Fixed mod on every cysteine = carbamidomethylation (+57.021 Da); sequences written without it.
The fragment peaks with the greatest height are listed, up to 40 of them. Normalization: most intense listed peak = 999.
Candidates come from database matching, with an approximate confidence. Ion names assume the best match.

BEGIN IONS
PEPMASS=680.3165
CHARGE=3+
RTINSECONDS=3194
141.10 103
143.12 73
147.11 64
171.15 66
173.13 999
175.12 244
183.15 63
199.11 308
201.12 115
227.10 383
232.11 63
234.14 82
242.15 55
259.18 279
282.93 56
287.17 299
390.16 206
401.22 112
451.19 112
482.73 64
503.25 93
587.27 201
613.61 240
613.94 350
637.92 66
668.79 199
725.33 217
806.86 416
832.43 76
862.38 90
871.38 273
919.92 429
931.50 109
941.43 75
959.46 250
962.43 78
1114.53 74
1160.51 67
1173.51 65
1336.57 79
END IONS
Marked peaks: 147.11 y1 +K, 234.14 y2 +S, 451.19 y4 +CG, 1173.51 y11, 1336.57 y12 +Y, 668.79 y12^2, 725.33 y13^2 +L, 806.86 y14^2 +Y, 871.38 y15^2 +E, 919.92 y16^2 +P, 613.61 y16^3, 201.12 b2 +SL, 862.38 y15-H2O^2, 173.13 a2, 199.11 int(PE-CO), 227.10 int(PE), 242.15 int(LQ), 390.16 int(PEY), 613.94 y16^3+i
Possible peptides:
  SLPEYLYSSGLLQDCGSK, carrying a sodium ion in place of a proton (+21.982 Da) at an undetermined site	90%
Protein: Acyl-coenzyme A thioesterase MBLAC2 (Mblac2, Q8BL86)
Neutral mass: 2037.928 Da

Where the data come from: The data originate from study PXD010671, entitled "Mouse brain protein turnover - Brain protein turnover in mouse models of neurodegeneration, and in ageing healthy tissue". Organism of origin: Mus musculus. The sample: medium: heavy lysine (13C6-lysine) diet. Digested with trypsin. MS/MS on Q Exactive, fragmentation by HCD.